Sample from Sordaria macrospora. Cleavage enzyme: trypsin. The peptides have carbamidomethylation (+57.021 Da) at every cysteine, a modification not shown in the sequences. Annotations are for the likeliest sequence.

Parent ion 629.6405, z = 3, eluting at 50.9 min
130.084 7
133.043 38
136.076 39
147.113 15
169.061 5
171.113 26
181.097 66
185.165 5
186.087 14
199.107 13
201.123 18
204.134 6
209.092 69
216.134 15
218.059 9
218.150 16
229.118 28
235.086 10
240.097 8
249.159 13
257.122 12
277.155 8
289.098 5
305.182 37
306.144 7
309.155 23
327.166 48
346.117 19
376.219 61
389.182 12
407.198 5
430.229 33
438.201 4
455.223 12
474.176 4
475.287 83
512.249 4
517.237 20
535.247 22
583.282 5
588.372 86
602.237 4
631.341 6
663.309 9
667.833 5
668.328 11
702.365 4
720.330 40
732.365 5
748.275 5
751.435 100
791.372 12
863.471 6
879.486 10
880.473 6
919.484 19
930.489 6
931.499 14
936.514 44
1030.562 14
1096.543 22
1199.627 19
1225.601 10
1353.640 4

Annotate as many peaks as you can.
{"y1+": 147.113, "y2+": 218.150, "y3+": 305.182, "y4+": 376.219, "y5+": 475.287, "y6+": 588.372, "y7+": 751.435, "y8+": 879.486, "y9+": 936.514, "y10+": 1096.543, "b2+": 209.092, "b3+": 306.144, "b5+": 535.247, "b6+": 663.309, "b7+": 720.330, "b8+": 791.372, "y1-NH3+": 130.084, "y2-NH3+": 201.123, "y9-NH3+": 919.484, "y13-H2O++": 667.833, "b4-H2O+": 389.182, "b5-H2O+": 517.237, "a2+": 181.097, "internal VA": 171.113, "internal QG": 186.087, "internal PT": 199.107, "internal CG": 218.059, "internal YI-CO": 249.159, "internal QQ": 257.122, "internal YI": 277.155, "internal GAC": 289.098, "internal PTQ-H2O": 309.155, "internal PTQ": 327.166, "internal CGQ": 346.117, "internal PTQQ": 455.223, "internal PTQQG": 512.249, "internal PTQQGA": 583.282, "imm C(cam)": 133.043, "imm Y": 136.076}

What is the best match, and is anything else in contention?
[Gln->pyro-Glu]-QPPTQQGACGQYIVASAK
Certainty: firm, 99%
Close rivals: none found

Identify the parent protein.
Enoyl reductase (ER) domain-containing protein (SMACR_05628, A0A8S8ZIR0), residues 107 to 124.

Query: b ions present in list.
b2, b3, b5, b6, b7 and b8.